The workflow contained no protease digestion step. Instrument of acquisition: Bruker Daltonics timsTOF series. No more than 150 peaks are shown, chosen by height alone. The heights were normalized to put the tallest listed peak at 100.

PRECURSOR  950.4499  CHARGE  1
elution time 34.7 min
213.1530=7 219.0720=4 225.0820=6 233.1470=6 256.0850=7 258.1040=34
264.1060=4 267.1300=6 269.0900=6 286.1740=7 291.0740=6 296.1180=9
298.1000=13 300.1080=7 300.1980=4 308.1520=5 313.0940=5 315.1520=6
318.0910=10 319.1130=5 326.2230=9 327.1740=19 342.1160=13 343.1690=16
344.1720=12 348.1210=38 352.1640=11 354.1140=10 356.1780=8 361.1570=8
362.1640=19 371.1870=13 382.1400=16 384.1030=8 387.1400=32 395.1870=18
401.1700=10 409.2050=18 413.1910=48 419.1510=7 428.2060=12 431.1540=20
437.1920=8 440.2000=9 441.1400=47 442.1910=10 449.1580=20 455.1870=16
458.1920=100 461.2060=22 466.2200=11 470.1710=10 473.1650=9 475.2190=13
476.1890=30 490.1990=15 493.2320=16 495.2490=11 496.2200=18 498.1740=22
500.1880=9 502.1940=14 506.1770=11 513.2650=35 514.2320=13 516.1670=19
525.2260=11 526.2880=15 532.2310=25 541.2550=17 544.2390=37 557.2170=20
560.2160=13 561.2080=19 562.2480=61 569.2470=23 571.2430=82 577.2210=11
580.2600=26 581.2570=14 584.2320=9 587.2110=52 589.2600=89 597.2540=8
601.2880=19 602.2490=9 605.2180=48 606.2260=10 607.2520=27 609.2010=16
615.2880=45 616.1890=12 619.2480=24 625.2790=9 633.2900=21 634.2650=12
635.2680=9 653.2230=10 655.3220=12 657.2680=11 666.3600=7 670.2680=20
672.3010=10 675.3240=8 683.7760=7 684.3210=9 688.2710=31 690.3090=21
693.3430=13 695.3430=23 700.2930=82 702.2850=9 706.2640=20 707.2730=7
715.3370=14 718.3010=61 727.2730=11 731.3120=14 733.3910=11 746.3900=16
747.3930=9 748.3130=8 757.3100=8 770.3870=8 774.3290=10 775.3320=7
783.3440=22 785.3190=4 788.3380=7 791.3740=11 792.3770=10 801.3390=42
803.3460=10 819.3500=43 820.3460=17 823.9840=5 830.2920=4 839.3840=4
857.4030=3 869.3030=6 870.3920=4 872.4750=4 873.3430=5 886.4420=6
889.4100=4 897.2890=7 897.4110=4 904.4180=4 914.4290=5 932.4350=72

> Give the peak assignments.
y2 +TL 233.1470
y4 +ME 493.2320
y5 +S 580.2600
y6 +L 693.3430
b3 +GEA 258.1040
b4 +L 371.1870
b6 +SM 589.2600
b7 +E 718.3010
b8 +T 819.3500
y4-H2O 475.2190
y5-H2O 562.2480
b7-H2O 700.2930
b8-H2O 801.3390
a7 690.3090
precursor-H2O 932.4350
internal SME 348.1210
internal LSME 461.2060
y5 13C 581.2570
b8 13C 820.3460

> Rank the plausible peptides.
GEALSMETL
Match probability: 99%

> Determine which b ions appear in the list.
b3, b4, b6, b7 and b8.

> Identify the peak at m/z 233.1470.
That's y2 at m/z 233.1470, in other words the last 2 residues (TL), charge 1+.

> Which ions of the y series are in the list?
y2, y4, y5 and y6.